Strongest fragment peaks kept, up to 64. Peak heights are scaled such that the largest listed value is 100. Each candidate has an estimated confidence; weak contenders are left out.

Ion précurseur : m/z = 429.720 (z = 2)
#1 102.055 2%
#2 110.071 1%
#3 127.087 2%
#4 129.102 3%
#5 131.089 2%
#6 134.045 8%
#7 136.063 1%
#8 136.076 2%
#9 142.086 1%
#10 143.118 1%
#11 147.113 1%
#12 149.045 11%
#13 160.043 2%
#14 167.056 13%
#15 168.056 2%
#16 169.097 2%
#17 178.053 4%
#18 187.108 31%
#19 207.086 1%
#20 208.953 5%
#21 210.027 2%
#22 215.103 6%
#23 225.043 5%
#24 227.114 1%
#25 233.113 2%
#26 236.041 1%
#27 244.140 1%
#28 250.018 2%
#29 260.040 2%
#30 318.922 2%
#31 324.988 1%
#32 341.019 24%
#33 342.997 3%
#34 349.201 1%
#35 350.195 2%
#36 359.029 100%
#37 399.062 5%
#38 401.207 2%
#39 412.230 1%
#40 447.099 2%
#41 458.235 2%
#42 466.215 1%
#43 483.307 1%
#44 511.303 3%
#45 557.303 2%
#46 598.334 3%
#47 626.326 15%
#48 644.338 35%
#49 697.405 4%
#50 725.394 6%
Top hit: DVSRPAVD [0.98]
PTMs: none | Monoisotopic mass: 857.4243 Da | Explained intensity: 35% | Bond coverage: 5 of 7 | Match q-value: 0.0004 | Species: Homo sapiens | Observed mass: 857.425 Da | Termini: one end was not made by the enzyme | Order not fixed by the main ion series: D1-V2, P5-A6
Ions assigned:
134.045 → y1
187.108 → a2
215.103 → b2
233.113 → y2
401.207 → y4
412.230 → SRPA internal
458.235 → b4
557.303 → y5
598.334 → a6
626.326 → b6
644.338 → y6
697.405 → a7
725.394 → b7

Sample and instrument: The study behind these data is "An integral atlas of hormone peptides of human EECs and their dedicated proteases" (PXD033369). The sample was obtained from Homo sapiens. For digestion, trypsin was used. Spectra were acquired on Orbitrap Exploris 480.